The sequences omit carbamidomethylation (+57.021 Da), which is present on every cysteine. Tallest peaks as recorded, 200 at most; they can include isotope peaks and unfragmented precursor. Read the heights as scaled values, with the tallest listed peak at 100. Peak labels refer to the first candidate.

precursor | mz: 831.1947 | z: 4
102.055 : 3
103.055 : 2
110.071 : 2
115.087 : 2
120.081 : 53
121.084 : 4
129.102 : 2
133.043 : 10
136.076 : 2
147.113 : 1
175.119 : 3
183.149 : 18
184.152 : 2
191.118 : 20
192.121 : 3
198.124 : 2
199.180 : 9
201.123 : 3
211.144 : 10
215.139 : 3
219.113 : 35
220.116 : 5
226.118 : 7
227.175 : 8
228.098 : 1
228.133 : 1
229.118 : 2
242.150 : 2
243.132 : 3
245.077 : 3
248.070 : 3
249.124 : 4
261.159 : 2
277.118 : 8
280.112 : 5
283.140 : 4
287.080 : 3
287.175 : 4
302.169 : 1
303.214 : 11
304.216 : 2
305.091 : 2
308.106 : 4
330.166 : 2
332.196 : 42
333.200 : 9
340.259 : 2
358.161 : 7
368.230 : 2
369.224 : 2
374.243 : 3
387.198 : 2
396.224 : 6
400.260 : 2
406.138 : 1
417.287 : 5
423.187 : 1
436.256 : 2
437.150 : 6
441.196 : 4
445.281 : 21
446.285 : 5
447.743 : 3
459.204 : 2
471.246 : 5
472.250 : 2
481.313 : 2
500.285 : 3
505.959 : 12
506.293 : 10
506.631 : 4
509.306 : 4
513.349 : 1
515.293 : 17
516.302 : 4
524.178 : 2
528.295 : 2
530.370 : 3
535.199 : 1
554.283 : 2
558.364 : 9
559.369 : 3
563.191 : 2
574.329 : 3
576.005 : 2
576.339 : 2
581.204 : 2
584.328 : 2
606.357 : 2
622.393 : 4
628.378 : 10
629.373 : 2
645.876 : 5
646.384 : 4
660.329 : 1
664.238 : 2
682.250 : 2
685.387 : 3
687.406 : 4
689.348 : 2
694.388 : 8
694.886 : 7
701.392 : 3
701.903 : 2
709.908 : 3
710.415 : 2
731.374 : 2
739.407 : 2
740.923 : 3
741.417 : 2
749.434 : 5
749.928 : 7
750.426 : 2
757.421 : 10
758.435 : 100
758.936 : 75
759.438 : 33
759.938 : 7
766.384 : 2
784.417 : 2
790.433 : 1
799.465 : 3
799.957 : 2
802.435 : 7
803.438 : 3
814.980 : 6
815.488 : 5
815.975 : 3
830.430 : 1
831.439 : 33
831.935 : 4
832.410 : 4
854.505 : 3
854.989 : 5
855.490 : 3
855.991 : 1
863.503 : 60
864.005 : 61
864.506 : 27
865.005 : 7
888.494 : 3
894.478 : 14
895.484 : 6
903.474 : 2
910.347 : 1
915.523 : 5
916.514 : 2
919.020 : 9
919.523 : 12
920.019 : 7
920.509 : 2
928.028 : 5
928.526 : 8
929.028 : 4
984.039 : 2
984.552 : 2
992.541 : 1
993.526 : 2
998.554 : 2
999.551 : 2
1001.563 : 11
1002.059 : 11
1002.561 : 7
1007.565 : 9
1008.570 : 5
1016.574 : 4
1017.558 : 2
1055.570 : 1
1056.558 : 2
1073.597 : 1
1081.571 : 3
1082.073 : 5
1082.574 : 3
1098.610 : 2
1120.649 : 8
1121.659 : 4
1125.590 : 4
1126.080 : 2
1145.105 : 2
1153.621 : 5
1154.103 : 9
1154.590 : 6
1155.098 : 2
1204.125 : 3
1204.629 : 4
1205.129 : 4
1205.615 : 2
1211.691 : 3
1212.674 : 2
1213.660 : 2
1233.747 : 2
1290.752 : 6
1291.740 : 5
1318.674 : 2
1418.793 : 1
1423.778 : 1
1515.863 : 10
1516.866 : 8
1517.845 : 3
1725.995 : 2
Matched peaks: 147.113 y1 +K; 303.214 y2 +R; 515.293 y4 +PD; 628.378 y5 +L; 757.421 y6 +E; 894.478 y7 +H; 447.743 y7^2+; 1007.565 y8 +L; 1120.649 y9 +L; 1290.752 y11 +GL; 645.876 y11^2+; 709.908 y12^2+ +Q; 1515.863 y13 +P; 758.435 y13^2+; 505.959 y13^3+; 814.980 y14^2+ +L; 1725.995 y15 +P; 863.503 y15^2+; 576.005 y15^3+; 928.028 y16^2+ +E; 1001.563 y17^2+ +F; 1081.571 y18^2+ +C; 1204.125 y21^2+ +TGS; 219.113 b2 +AF; 332.196 b3 +L; 445.281 b4 +L; 558.364 b5 +I; 687.406 b6 +E; 802.435 b7 +D; 915.523 b8 +L; 1016.574 b9 +T; 1073.597 b10 +G; 129.102 y1-H2O; 739.407 y6-H2O; 701.392 y12-NH3^2+; 749.434 y13-H2O^2+; 749.928 y13-NH3^2+; 854.505 y15-H2O^2+; 854.989 y15-NH3^2+; 919.020 y16-H2O^2+; 784.417 b7-H2O; 998.554 b9-H2O; 1055.570 b10-H2O; 191.118 a2; 417.287 a4; 530.370 a5; 183.149 PL-CO internal; 198.124 PQ-CO internal; 199.180 LL-CO internal; 201.123 DL-CO internal; 211.144 PL internal; 215.139 LT internal; 226.118 PQ internal; 227.175 LL internal; 229.118 DL internal; 243.132 IE internal; 245.077 ED internal; 248.070 SC internal; 249.124 FE-CO internal; 261.159 FL internal; 277.118 FE internal; 280.112 CF-CO internal; 283.140 PQG internal; 287.080 GSC-H2O internal; 305.091 GSC internal; 308.106 CF internal; 330.166 DLT internal; 340.259 LLI internal; 358.161 IED internal; 374.243 FLL internal; 396.224 LPQG internal; 406.138 TGSC internal; 436.256 PLPQ internal; 437.150 CFE internal; 471.246 LIED internal; 509.306 PQGLL internal; 524.178 SCFE internal; 606.357 PLPQGL internal; 622.393 PQGLLL internal; 102.055 immonium E; 110.071 immonium H; 120.081 immonium F; 133.043 immonium C(cam); 121.084 immonium F 13C; 184.152 PL-CO internal 13C; 192.121 a2 13C; 220.116 b2 13C; 304.216 y2 13C; 333.200 b3 13C; 446.285 b4 13C; 472.250 LIED internal 13C; 506.293 y13^3+ 13C; 506.631 y13^3+ 13C2; 516.302 y4 13C; 559.369 b5 13C; 576.339 y15^3+ 13C; 710.415 y12^2+ 13C; 750.426 y13-NH3^2+ 13C; 758.936 y13^2+ 13C; 759.438 y13^2+ 13C2; 759.938 y13^2+ 13C3; 803.438 b7 13C; 815.488 y14^2+ 13C; 855.490 y15-NH3^2+ 13C; 855.991 y15-NH3^2+ 13C2; 864.005 y15^2+ 13C; 864.506 y15^2+ 13C2; 865.005 y15^2+ 13C3; 895.484 y7 13C; 919.523 y16-H2O^2+ 13C; 920.019 y16-H2O^2+ 13C2; 928.526 y16^2+ 13C; 929.028 y16^2+ 13C2; 999.551 b9-H2O 13C; 1002.059 y17^2+ 13C; 1002.561 y17^2+ 13C2; 1008.570 y8 13C; 1082.073 y18^2+ 13C; 1082.574 y18^2+ 13C2; 1121.659 y9 13C; 1204.629 y21^2+ 13C; 1205.129 y21^2+ 13C2; 1516.866 y13 13C
Best match: AFLLIEDLTGSCFEPLPQGLLLHELPDRK
P(correct): 99%
Modified residues: only the fixed ones
Elemental formula: C152H241N37O44S
Error: +0.5 ppm
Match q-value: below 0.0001
Taxon: Mus musculus
Measured neutral mass: 3320.750 Da

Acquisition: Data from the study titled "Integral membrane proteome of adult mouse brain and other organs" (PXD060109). Sample source (organism): Mus musculus. Recorded for this sample: genotype: wild type; material: skeletal muscle; extract: integral membrane fraction (carbonate-extracted); time: adult. Cleavage enzyme: trypsin.